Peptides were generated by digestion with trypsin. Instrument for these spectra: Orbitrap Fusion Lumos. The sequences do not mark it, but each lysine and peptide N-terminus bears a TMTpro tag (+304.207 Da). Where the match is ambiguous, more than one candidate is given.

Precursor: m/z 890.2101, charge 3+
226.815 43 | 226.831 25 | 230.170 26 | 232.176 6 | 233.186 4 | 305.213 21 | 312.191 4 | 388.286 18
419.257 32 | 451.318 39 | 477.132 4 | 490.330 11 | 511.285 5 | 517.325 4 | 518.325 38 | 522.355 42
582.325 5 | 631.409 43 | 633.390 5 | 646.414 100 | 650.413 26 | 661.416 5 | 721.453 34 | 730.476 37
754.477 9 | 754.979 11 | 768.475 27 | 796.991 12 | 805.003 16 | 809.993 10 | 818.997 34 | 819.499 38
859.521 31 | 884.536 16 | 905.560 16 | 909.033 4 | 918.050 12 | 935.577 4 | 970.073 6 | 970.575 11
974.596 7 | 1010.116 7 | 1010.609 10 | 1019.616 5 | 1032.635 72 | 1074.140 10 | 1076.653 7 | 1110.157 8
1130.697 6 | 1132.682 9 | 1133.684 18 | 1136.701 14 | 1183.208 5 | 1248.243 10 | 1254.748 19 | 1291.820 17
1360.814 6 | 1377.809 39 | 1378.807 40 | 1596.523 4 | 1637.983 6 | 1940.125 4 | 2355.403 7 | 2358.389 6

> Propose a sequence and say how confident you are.
NVLVEKPFTPTLAQAK (prob. 0.99)

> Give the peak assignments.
[(305.213, "intact tag"), (312.191, "PTL internal"), (419.257, "b1"), (451.318, "y1"), (490.330, "a2"), (511.285, "PTLAQ internal"), (518.325, "b2"), (522.355, "y2"), (582.325, "PTLAQA internal"), (631.409, "b3"), (633.390, "y3-NH3"), (646.414, "b6++"), (650.413, "y3"), (661.416, "VEK internal"), (721.453, "y4"), (730.476, "b4"), (768.475, "b8++"), (809.993, "b9-H2O++"), (818.997, "b9++"), (819.499, "b9++ 13C"), (859.521, "b5"), (884.536, "p-NH3+++"), (905.560, "y11++"), (909.033, "b11-H2O++"), (918.050, "b11++"), (935.577, "y6"), (970.073, "y12++"), (970.575, "y12++ 13C"), (974.596, "b12++"), (1010.116, "b13++"), (1010.609, "y13-H2O++"), (1019.616, "y13++"), (1032.635, "y7"), (1074.140, "b14++"), (1133.684, "y8"), (1291.820, "b6"), (1377.809, "y10"), (1378.807, "y10 13C")]

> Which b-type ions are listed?
b1, b2, b3, b4, b5, b6, b8, b9, b11, b12, b13 and b14.